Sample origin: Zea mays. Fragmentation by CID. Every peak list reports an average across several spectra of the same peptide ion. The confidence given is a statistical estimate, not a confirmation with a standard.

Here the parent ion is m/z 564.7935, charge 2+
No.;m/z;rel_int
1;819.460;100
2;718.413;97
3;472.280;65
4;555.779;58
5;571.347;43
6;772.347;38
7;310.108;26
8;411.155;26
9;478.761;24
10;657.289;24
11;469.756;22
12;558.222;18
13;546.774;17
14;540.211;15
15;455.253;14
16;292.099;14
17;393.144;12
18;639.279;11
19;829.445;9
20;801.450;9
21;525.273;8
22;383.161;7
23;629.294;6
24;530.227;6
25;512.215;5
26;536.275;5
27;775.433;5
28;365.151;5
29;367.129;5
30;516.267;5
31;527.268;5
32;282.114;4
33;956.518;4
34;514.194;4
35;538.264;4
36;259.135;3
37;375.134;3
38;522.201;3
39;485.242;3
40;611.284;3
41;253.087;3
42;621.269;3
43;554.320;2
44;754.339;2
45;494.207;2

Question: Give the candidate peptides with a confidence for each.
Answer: {"GDHTFVPVTR": 0.99}

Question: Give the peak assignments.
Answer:
- 472.280: y4
- 571.347: y5 +V
- 718.413: y6 +F
- 819.460: y7 +T
- 956.518: y8 +H
- 478.761: y8(2+)
- 536.275: y9(2+) +D
- 310.108: b3 +GDH
- 411.155: b4 +T
- 558.222: b5 +F
- 657.289: b6 +V
- 754.339: b7 +P
- 259.135: y2-17
- 455.253: y4-17
- 554.320: y5-17
- 801.450: y7-18
- 469.756: y8-18(2+)
- 527.268: y9-18(2+)
- 292.099: b3-18
- 393.144: b4-18
- 540.211: b5-18
- 639.279: b6-18
- 282.114: a3
- 383.161: a4
- 530.227: a5
- 629.294: a6
- 555.779: precursor-18(2+)
- 253.087: DH internal
- 485.242: HTFV internal

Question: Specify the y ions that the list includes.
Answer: y4, y5, y6, y7, y8 and y9.

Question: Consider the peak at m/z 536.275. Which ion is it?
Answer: The ion y9(2+) gives the peak at m/z 536.275; it corresponds to the last 9 residues (DHTFVPVTR), charge 2+.